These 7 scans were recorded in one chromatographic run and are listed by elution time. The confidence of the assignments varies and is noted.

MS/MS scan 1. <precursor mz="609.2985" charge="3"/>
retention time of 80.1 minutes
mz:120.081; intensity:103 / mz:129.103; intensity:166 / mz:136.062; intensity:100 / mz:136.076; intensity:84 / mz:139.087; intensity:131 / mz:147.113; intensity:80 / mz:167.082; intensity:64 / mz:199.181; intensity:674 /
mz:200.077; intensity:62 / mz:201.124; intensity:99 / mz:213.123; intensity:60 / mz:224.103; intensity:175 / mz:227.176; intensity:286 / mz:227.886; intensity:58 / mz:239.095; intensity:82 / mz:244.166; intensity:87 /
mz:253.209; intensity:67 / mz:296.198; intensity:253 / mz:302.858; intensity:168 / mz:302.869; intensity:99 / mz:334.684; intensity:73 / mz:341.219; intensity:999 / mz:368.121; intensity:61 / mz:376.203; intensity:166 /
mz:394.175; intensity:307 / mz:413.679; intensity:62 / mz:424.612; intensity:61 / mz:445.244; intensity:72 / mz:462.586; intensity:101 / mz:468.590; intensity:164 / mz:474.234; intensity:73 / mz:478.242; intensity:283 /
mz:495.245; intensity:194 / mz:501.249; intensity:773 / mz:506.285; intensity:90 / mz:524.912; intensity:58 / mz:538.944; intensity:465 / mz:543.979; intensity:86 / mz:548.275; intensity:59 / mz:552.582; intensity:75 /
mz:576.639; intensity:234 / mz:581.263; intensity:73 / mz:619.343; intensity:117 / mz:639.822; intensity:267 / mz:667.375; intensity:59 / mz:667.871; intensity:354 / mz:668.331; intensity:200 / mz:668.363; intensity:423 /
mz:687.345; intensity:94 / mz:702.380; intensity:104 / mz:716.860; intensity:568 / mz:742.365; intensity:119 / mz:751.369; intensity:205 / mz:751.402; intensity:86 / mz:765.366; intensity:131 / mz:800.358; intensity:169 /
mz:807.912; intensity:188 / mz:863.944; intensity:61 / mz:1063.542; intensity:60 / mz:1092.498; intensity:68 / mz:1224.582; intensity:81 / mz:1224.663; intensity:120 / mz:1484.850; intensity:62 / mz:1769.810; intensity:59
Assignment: LLS[Phospho]PGTSKIT[Phospho]PTEPPK (probable)
Modified residues: phosphorylation on S3 and phosphorylation on T10
Intensity explained: 56%
Backbone bonds with an ion: 8 of 15
Explained peaks:
- y1-H2O, 129.103
- y1, 147.113
- a2, 199.181
- b2, 227.176
- y2, 244.166
- b3-H3PO4, 296.198
- y6²⁺, 334.684
- y3, 341.219
- y7-H3PO4²⁺, 376.203
- b3, 394.175
- y13³⁺, 478.242
- precursor-H3PO4³⁺, 576.639
- y12-H3PO4²⁺, 619.343
- y11²⁺, 639.822
- y13-H3PO4²⁺, 667.871
- y12²⁺, 668.331
- y6, 668.363
- y13²⁺, 716.860
- y14-H3PO4²⁺, 751.369
- y7-H3PO4, 751.402
- y14²⁺, 800.358
- y15-H3PO4²⁺, 807.912

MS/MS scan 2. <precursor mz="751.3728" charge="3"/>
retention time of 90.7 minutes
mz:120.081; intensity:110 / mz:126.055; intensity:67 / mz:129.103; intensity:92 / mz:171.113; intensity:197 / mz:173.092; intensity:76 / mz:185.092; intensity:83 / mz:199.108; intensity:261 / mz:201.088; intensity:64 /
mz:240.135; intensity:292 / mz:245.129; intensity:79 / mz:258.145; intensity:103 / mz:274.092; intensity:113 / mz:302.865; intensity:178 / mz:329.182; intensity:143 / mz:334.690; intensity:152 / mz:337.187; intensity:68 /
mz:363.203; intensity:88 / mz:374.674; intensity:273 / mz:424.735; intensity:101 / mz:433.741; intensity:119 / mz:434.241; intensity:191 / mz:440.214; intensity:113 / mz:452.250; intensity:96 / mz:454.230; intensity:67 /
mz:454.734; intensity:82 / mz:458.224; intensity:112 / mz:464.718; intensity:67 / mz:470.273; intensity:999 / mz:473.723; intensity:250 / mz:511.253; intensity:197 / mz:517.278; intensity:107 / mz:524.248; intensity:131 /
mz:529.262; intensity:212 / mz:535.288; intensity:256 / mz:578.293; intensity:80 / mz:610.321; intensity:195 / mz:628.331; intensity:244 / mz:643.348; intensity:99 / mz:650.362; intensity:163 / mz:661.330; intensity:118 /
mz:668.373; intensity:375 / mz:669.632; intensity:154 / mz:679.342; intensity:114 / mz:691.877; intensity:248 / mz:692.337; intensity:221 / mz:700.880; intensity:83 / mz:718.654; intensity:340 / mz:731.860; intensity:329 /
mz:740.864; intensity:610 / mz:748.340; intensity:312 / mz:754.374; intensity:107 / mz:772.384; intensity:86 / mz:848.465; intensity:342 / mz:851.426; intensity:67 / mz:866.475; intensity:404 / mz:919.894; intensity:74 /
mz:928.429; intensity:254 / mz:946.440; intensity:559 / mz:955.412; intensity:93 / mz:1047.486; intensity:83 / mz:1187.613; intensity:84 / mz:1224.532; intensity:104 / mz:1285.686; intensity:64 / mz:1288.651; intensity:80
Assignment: GSLAEAVGSPPPAATPTPT[Phospho]PPTR (uncertain); GSLAEAVGSPPPAATPT[Phospho]PTPPTR (outside chance)
The doubt is over which residue is modified.
Explained peaks, taking the likeliest candidate:
- internal AV, 171.113
- internal AT, 173.092
- internal SP, 185.092
- internal TP, 199.108
- internal AE, 201.088
- b3-H2O, 240.135
- b3, 258.145
- b4, 329.182
- internal PPAA, 337.187
- internal PPPA, 363.203
- y6²⁺, 374.674
- y8-H3PO4²⁺, 424.735
- internal PPPAA, 434.241
- b5-H2O, 440.214
- b5, 458.224
- y8-H2O²⁺, 464.718
- y4, 470.273
- y8²⁺, 473.723
- b6-H2O, 511.253
- y9²⁺, 524.248
- b6, 529.262
- internal PPPAAT, 535.288
- b7-H2O, 610.321
- b7, 628.331
- y13-H3PO4²⁺, 643.348
- y6-H3PO4, 650.362
- y14-H3PO4²⁺, 691.877
- y13²⁺, 692.337
- y14-H2O²⁺, 731.860
- y14²⁺, 740.864
- y6, 748.340
- b9-H2O, 754.374
- b9, 772.384
- y8-H3PO4, 848.465
- b10-H2O, 851.426
- y8-H2O, 928.429
- y8, 946.440
- y9, 1047.486
- b14-H2O, 1187.613
- y13-H3PO4, 1285.686
- b15-H2O, 1288.651

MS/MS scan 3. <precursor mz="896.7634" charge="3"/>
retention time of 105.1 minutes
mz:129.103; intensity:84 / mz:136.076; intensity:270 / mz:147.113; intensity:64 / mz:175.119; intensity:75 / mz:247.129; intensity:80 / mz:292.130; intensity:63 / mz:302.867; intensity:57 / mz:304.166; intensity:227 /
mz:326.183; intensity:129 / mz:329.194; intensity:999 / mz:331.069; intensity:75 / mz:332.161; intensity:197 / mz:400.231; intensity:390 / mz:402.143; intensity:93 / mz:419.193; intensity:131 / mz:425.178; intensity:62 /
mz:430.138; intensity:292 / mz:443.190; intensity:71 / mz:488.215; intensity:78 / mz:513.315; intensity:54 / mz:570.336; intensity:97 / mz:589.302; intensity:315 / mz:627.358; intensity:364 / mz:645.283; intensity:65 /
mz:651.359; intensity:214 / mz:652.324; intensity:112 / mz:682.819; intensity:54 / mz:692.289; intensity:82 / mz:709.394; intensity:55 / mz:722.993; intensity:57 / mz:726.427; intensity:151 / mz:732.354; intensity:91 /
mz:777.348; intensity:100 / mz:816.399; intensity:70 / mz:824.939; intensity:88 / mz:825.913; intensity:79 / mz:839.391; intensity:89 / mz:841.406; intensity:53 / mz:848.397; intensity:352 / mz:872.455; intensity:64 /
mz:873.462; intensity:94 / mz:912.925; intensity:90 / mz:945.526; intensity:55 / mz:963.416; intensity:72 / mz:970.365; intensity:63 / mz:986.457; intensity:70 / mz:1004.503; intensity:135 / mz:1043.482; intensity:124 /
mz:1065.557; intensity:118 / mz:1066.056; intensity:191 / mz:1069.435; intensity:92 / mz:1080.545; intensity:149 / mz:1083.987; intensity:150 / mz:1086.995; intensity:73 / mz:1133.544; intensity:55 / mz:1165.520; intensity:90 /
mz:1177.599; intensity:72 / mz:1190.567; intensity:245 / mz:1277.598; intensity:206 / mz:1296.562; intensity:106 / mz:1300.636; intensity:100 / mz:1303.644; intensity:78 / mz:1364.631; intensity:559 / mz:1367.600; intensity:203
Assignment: AGGTSSPSPVVFTVGS[Phospho]PPSGSTPPQGPR (probable)
Modified residues: phosphorylation on S16
Intensity explained: 29%
Backbone bonds with an ion: 7 of 27
Explained peaks:
- y1, 175.119
- y6²⁺, 326.183
- y3, 329.194
- b6-H2O, 443.190
- y12²⁺, 589.302
- b8, 645.283
- y6, 651.359
- y14-H3PO4²⁺, 652.324
- y17-H3PO4²⁺, 825.913
- b10, 841.406
- y22-H3PO4²⁺, 1065.557
- y22-H3PO4²⁺ iso1, 1066.056
- y11, 1080.545
- y12, 1177.599
- y14-H3PO4, 1303.644

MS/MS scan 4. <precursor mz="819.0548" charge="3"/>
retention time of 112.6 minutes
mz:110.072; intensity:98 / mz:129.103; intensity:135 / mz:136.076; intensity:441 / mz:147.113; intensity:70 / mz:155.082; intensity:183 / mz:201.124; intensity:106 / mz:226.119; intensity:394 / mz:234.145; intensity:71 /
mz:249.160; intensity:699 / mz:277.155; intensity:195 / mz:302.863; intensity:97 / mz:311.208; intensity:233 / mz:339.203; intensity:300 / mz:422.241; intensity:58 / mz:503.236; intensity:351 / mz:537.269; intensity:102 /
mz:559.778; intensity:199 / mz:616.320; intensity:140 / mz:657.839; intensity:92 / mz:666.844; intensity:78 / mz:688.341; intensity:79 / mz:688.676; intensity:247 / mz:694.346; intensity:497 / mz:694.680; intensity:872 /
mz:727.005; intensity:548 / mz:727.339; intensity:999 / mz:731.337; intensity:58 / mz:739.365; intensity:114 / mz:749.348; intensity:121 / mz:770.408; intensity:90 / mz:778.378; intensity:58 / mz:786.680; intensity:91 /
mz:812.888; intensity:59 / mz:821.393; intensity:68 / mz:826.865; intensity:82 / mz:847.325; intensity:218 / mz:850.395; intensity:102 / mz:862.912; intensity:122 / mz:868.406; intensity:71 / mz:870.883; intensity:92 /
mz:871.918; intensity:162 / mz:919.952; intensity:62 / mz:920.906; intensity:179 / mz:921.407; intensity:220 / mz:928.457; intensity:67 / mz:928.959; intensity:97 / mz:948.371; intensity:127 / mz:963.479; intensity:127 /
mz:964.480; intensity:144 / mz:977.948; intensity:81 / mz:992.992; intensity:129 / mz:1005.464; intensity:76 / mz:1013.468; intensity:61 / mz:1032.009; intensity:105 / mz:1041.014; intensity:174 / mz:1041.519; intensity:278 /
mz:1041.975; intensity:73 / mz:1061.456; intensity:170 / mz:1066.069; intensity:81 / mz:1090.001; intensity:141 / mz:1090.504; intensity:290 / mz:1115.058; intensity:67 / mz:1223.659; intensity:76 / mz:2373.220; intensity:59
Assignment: YLPGAITSPDEHILTPDS[Phospho]SFSK (uncertain); YLPGAITSPDEHILTPDSS[Phospho]FSK (uncertain)
The doubt is over which residue is modified.
Explained peaks, taking the likeliest candidate:
- imm(H), 110.072
- y1-H2O, 129.103
- imm(Y), 136.076
- y1, 147.113
- internal PGA, 226.119
- y2, 234.145
- a2, 249.160
- b2, 277.155
- internal LPGA, 339.203
- y5-H3PO4, 537.269
- y20³⁺, 727.005
- y20³⁺ iso1, 727.339
- y7-H3PO4, 749.348
- y15-H3PO4²⁺, 821.393
- y14²⁺, 826.865
- y7, 847.325
- y8-H3PO4, 850.395
- y16-H3PO4²⁺, 871.918
- y16²⁺, 920.906
- y16²⁺ iso1, 921.407
- y17-H3PO4²⁺, 928.457
- y17-H3PO4²⁺ iso1, 928.959
- y8, 948.371
- y9-H3PO4, 963.479
- y9-H3PO4 iso1, 964.480
- y20-H3PO4²⁺, 1041.014
- y20-H3PO4²⁺ iso1, 1041.519
- y9, 1061.456
- y20²⁺, 1090.001
- y20²⁺ iso1, 1090.504

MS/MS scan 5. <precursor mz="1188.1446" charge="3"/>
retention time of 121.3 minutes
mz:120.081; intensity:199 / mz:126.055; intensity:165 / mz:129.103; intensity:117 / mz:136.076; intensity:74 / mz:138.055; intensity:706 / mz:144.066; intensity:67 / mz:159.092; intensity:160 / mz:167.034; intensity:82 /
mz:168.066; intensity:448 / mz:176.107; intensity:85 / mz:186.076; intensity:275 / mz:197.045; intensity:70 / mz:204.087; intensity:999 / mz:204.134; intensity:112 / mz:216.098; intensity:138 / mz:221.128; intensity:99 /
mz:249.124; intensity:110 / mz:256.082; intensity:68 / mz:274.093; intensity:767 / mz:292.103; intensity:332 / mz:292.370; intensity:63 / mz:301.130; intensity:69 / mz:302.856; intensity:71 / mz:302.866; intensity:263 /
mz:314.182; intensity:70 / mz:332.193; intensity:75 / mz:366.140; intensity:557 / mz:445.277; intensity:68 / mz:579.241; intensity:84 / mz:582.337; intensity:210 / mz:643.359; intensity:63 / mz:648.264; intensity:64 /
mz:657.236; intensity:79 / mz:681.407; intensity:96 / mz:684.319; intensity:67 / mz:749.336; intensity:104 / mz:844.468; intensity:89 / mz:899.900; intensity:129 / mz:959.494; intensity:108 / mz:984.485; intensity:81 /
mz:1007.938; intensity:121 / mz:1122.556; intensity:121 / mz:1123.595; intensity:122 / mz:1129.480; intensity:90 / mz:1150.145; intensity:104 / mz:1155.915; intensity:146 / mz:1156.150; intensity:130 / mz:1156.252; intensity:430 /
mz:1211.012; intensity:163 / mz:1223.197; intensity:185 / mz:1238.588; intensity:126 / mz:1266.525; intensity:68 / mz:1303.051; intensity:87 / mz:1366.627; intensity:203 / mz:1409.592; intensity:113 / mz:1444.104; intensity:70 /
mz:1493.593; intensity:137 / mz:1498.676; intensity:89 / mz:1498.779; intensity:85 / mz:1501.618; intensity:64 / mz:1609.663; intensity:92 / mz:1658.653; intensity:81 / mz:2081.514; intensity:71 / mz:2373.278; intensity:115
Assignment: FTSQDS[Phospho]PDGQYENSEGGWMEDYDYVHLQGK (probable)
Modified residues: phosphorylation on S6
Intensity explained: 21%
Backbone bonds with an ion: 13 of 29
Explained peaks:
- imm(F), 120.081
- y1-H2O, 129.103
- imm(Y), 136.076
- imm(W), 159.092
- y2, 204.134
- a2, 221.128
- b2, 249.124
- y3-H2O, 314.182
- y3, 332.193
- y4, 445.277
- b5, 579.241
- y5, 582.337
- b6-H3PO4, 648.264
- y6, 681.407
- y12²⁺, 749.336
- y7, 844.468
- y8, 959.494
- y9, 1122.556
- y22²⁺, 1303.051
- y11, 1366.627

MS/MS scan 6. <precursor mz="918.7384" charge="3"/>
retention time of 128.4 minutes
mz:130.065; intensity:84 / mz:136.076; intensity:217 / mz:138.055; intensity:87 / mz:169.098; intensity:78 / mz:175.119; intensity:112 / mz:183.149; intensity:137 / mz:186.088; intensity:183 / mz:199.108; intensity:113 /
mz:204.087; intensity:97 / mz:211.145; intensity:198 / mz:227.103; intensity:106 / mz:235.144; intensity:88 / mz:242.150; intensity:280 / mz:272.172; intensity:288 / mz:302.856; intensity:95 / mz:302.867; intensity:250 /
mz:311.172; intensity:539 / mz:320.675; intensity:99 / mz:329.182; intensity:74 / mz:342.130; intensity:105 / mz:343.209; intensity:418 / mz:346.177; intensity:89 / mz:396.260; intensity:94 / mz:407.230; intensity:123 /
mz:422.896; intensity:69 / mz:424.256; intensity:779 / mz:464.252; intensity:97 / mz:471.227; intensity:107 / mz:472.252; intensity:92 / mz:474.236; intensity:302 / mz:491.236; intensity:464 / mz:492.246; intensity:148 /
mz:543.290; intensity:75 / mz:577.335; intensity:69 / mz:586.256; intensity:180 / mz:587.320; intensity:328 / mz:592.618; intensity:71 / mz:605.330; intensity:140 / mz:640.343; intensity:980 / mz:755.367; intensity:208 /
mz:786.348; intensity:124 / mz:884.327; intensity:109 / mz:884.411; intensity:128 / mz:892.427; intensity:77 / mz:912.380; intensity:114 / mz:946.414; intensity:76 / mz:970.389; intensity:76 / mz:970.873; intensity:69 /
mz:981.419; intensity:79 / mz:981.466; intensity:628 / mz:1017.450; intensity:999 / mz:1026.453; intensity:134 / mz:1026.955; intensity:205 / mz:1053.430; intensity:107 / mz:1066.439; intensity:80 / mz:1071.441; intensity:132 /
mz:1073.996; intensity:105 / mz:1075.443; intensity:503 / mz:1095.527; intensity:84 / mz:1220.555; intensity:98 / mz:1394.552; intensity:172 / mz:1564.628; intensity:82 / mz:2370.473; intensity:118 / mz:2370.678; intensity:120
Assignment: GAIYSIPIMEDGGGGS[Phospho]STPEDPAEAPR (outside chance); GAIYSIPIMEDGGGGSS[Phospho]TPEDPAEAPR (outside chance); GAIYSIPIMEDGGGGSST[Phospho]PEDPAEAPR (outside chance)
The doubt is over which residue is modified.
Explained peaks, taking the likeliest candidate:
- imm(Y), 136.076
- internal PA, 169.098
- y1, 175.119
- internal IP-CO, 183.149
- internal TP, 199.108
- internal IP, 211.145
- internal PE, 227.103
- b3, 242.150
- y2, 272.172
- y6²⁺, 320.675
- internal PED, 342.130
- y3, 343.209
- a5, 464.252
- internal PIME, 471.227
- y4, 472.252
- b5-H2O, 474.236
- y9²⁺, 491.236
- b5, 492.246
- y5, 543.290
- a6, 577.335
- internal PIMED, 586.256
- b6-H2O, 587.320
- b6, 605.330
- y6, 640.343
- y7, 755.367
- y8, 884.411
- y9, 981.466
- y21-H3PO4²⁺, 1026.453
- y21-H3PO4²⁺ iso1, 1026.955
- y21-H2O²⁺, 1066.439
- y21²⁺, 1075.443
- y16, 1564.628

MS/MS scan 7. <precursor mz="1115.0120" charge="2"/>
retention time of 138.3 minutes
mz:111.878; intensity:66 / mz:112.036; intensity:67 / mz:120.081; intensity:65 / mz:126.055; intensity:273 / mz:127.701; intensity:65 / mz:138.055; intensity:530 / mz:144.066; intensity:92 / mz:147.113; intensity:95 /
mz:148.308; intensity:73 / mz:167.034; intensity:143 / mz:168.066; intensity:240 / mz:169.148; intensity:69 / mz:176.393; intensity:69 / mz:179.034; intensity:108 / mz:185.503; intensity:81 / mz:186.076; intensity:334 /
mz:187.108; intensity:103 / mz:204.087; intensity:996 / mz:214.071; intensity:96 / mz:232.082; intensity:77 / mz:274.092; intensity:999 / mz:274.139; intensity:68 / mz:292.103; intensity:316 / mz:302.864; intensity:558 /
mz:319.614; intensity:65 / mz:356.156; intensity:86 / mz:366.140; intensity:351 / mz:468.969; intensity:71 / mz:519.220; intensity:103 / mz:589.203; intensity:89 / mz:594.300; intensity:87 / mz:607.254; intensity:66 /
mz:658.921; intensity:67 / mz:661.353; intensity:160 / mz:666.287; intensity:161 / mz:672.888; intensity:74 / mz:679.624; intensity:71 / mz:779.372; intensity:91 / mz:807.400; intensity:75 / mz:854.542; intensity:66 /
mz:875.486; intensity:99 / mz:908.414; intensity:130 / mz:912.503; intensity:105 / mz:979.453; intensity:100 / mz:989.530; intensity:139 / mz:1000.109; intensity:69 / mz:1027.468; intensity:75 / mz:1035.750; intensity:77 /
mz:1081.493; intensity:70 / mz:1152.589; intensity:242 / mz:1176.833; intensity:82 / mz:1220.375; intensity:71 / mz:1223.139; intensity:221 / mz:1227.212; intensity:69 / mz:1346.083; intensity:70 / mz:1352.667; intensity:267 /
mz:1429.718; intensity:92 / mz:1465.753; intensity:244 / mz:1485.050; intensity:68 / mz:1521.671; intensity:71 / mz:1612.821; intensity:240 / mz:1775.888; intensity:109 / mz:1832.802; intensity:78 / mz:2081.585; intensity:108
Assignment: S[Phospho]ASQYFLEAYNTISEQAVK (probable); SAS[Phospho]QYFLEAYNTISEQAVK (outside chance)
The doubt is over which residue is modified.
Modified residues: phosphorylation on S1
Intensity explained: 23%
Backbone bonds with an ion: 9 of 18
Explained peaks, taking the likeliest candidate:
- imm(F), 120.081
- y1, 147.113
- b4-H3PO4, 356.156
- b5-H3PO4, 519.220
- y6, 661.353
- b6-H3PO4, 666.287
- b7-H3PO4, 779.372
- y8, 875.486
- b8-H3PO4, 908.414
- b9-H3PO4, 979.453
- y9, 989.530
- y10, 1152.589
- y12, 1352.667
- y13, 1465.753
- y14, 1612.821
- y15, 1775.888

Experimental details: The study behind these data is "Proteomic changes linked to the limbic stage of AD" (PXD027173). Species sampled: Homo sapiens. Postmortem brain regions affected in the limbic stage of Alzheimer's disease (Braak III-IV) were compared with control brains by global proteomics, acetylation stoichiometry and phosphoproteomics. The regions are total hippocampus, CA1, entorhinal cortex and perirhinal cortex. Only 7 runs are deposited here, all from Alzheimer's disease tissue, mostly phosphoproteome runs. Experimental condition: material: brain tissue, entorhinal cortex; clinical group: Alzheimer's disease (Braak stage III-IV); extract: Fe(III)-IMAC phosphopeptide enrichment. The peptides result from digestion with trypsin. Mass spectrometer Q Exactive HF, fragmentation HCD.